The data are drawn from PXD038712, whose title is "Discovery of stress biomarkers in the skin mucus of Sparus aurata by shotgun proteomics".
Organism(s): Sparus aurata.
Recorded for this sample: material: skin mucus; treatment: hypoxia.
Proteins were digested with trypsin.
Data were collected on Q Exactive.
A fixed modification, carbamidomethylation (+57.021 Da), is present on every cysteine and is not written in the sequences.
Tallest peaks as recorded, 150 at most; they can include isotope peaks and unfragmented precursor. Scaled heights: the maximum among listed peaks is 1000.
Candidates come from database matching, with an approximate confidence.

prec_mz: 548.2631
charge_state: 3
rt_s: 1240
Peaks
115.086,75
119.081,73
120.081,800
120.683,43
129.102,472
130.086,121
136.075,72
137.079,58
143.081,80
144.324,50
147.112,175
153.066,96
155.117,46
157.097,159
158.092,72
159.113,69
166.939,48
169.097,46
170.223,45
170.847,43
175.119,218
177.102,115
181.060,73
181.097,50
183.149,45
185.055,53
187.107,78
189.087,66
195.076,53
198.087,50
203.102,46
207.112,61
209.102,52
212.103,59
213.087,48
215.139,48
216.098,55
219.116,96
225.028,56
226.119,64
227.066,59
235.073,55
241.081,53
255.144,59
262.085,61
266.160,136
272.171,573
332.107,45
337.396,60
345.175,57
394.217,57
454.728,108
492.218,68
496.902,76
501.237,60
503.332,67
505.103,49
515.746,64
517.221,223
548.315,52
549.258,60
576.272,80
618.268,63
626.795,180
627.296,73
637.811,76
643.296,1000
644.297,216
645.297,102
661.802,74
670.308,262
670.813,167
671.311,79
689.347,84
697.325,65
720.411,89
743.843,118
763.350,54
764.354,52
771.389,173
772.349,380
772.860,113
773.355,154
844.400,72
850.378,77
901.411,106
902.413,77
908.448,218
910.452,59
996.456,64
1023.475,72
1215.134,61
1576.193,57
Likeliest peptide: VGFSTQDHKPCNPR
Chance of being right: 99%
Monoisotopic mass: 1641.7682 Da
Matched intensity: 56%
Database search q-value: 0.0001
Taxon: Sparus aurata
Fragment annotation: 120.081 Imm-F, 129.102 a2, 157.097 b2, 158.092 y1-NH3, 175.119 y1, 189.087 ST internal, 212.103 NP internal, 255.144 y2-NH3, 266.160 HK internal, 272.171 y2, 454.728 y7^2+, 576.272 y9^2+, 626.795 y10^2+, 627.296 y10^2+ isotope, 643.296 y5, 644.297 y5 isotope, 645.297 y5 2nd isotope, 661.802 y11-NH3^2+, 670.308 y11^2+, 670.813 y11^2+ isotope, 671.311 y11^2+ 2nd isotope, 743.843 y12^2+, 763.350 y13-H2O^2+, 771.389 y6, 772.349 y13^2+, 908.448 y7, 1023.475 y8